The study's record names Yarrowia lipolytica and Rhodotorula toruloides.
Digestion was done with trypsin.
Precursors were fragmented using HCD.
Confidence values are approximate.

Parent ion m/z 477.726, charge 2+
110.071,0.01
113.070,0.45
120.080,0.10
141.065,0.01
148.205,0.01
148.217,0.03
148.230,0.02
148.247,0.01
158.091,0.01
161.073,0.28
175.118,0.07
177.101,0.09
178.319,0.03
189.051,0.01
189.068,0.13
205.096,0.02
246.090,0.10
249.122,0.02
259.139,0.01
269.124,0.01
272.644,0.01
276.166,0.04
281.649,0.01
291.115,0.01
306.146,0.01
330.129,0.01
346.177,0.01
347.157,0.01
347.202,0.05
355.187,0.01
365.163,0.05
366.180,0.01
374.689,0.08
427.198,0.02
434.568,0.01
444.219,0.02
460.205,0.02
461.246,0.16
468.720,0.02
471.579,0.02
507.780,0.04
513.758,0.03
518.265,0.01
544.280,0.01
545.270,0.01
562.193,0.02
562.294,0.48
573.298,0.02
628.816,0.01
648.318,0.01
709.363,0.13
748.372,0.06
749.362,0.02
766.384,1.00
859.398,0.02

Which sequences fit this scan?
1. GMGFTNATR | 99%

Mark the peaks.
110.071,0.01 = ?
113.070,0.45 = ?
120.080,0.10 = imm. F
141.065,0.01 = ?
148.205,0.01 = ?
148.217,0.03 = ?
148.230,0.02 = ?
148.247,0.01 = ?
158.091,0.01 = y1-NH3
161.073,0.28 = a2
175.118,0.07 = y1
177.101,0.09 = internal GF-CO
178.319,0.03 = ?
189.051,0.01 = ?
189.068,0.13 = b2
205.096,0.02 = internal GF
246.090,0.10 = b3
249.122,0.02 = internal FT
259.139,0.01 = y2-NH3
269.124,0.01 = ?
272.644,0.01 = y5-H2O++
276.166,0.04 = y2
281.649,0.01 = y5++
291.115,0.01 = ?
306.146,0.01 = internal GFT
330.129,0.01 = ?
346.177,0.01 = y6-H2O++
347.157,0.01 = ?
347.202,0.05 = y3
355.187,0.01 = y6++
365.163,0.05 = ?
366.180,0.01 = ?
374.689,0.08 = y7-H2O++
427.198,0.02 = ?
434.568,0.01 = ?
444.219,0.02 = y4-NH3
460.205,0.02 = ?
461.246,0.16 = y4
468.720,0.02 = p-H2O++
471.579,0.02 = ?
507.780,0.04 = ?
513.758,0.03 = ?
518.265,0.01 = ?
544.280,0.01 = y5-H2O
545.270,0.01 = y5-NH3
562.193,0.02 = ?
562.294,0.48 = y5
573.298,0.02 = ?
628.816,0.01 = ?
648.318,0.01 = ?
709.363,0.13 = y6
748.372,0.06 = y7-H2O
749.362,0.02 = y7-NH3
766.384,1.00 = y7
859.398,0.02 = ?

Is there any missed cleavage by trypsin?
There are none.